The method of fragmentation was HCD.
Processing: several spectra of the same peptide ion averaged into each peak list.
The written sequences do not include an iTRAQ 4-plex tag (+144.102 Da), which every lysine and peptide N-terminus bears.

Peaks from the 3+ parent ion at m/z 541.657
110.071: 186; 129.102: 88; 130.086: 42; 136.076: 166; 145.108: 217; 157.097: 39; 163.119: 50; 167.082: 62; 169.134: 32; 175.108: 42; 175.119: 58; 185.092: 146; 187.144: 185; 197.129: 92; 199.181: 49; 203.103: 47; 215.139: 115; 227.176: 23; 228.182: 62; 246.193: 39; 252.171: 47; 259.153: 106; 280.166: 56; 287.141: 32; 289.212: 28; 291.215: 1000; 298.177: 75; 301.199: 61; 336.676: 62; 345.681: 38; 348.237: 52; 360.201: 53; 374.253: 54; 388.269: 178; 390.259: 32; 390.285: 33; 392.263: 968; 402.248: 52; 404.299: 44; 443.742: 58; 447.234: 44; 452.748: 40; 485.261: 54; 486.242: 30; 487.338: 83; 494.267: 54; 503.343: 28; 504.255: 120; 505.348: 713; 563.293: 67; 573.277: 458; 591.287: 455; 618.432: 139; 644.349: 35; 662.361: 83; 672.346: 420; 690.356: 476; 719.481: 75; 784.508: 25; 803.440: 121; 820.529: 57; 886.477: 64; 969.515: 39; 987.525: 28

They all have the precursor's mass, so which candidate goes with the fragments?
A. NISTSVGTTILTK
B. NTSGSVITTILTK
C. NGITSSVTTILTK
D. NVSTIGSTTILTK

B. The counts of b and y ions that match are 8 for A, 13 for B, 8 for C and 8 for D.

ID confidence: 99%
Annotation: cleaved tag at 145.108, internal TT-CO at 175.108, internal TT-H2O at 185.092, internal IT-CO at 187.144, internal IT-H2O at 197.129, internal IL-CO at 199.181, internal TT at 203.103, internal IT at 215.139, internal IL at 227.176, b1+ at 259.153, y1+ at 291.215, b2+ at 360.201, y2-H2O+ at 374.253, y2+ at 392.263, b3+ at 447.234, b4-H2O+ at 486.242, y3-H2O+ at 487.338, b4+ at 504.255, y3+ at 505.348, a5+ at 563.293, b5-H2O+ at 573.277, b5+ at 591.287, y4+ at 618.432, a6+ at 662.361, b6-H2O+ at 672.346, b6+ at 690.356, y5+ at 719.481, b7+ at 803.440, y6+ at 820.529, b8-H2O+ at 886.477, b9-H2O+ at 987.525